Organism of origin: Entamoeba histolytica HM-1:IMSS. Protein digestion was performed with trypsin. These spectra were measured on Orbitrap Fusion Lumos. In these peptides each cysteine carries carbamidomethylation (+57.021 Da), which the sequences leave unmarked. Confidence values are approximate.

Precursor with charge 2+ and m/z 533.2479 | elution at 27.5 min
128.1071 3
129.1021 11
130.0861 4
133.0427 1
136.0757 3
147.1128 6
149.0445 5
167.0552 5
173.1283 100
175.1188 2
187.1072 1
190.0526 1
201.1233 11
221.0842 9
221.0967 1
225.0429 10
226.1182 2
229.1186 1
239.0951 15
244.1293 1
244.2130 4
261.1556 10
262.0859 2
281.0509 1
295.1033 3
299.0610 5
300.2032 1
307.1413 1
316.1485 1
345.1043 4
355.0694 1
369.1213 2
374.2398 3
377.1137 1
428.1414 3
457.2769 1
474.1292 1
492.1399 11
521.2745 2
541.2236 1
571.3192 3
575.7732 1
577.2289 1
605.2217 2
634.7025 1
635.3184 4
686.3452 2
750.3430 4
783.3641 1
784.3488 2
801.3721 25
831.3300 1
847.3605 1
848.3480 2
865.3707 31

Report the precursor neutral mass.
Neutral mass = 2 × (m/z − 1.00728) = 1064.481 Da.

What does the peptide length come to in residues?
Residue count: 9.

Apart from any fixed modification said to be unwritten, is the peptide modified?
Yes, namely oxidation on M6.

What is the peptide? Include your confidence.
SIDDNM[Oxidation]INK (prob. 99%)

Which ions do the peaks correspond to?
147.11 [y(1)], 261.16 [y(2)], 374.24 [y(3)], 521.27 [y(4)], 635.32 [y(5)], 750.34 [y(6)], 865.37 [y(7)], 201.12 [b(2)], 316.15 [b(3)], 129.10 [y(1)-H2O], 130.09 [y(1)-NH3], 244.13 [y(2)-NH3], 457.28 [y(4)-CH4SO], 571.32 [y(5)-CH4SO], 686.35 [y(6)-CH4SO], 801.37 [y(7)-CH4SO], 847.36 [y(7)-H2O], 848.35 [y(7)-NH3], 173.13 [a(2)], 229.12 [int ID], 262.09 [int NM[Oxidation]], 345.10 [int DDN], 377.11 [int DNM[Oxidation]], 492.14 [int DDNM[Oxidation]]

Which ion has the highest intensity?
m/z 173.1283 = a(2); the first 2 residues (SI), charge 1+, minus CO.

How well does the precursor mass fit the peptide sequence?
Calc. m/z 533.2477, error +0.4 ppm.

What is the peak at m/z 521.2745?
The ion y(4) accounts for m/z 521.2745: the last 4 residues (MINK), charge 1+.

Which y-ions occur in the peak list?
y1, y2, y3, y4, y5, y6 and y7.